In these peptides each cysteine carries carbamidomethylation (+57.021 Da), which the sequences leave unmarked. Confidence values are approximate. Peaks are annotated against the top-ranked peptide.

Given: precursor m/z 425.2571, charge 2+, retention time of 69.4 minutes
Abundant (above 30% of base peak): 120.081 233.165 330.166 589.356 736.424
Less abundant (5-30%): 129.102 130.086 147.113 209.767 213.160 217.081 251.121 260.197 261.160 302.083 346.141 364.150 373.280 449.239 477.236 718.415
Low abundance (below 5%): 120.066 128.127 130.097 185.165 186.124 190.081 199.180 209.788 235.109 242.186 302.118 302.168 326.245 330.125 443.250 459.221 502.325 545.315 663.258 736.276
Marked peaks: 120.08: immonium F, 129.10: y1-H2O, 130.09: y1-NH3, 147.11: y1, 217.08: internal-SE, 233.17: a2, 235.11: internal-FS, 242.19: y2-H2O, 260.20: y2, 261.16: b2, 330.17: internal-SEI, 346.14: internal-FSE-H2O, 364.15: internal-FSE, 373.28: y3, 443.25: internal-SEII, 449.24: a4, 459.22: b4-H2O, 477.24: b4, 502.33: y4, 589.36: y5, 718.42: y6-H2O, 736.42: y6
Possible sequences:
1) IFSEIIK 99%
PTMs: none; Mass error: -1.3 ppm; Backbone bonds with an ion: 6 of 6; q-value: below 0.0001; Residues whose order the peaks leave open: none

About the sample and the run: Experimental condition: organism: Liquorilactobacillus hordei; strain: TMW 1.1822; material: whole culture cells; treatment: none (single culture); time: 10 hour; medium: water kefir medium. Peptides were produced with trypsin as the protease. These are HCD spectra acquired on Q Exactive HF.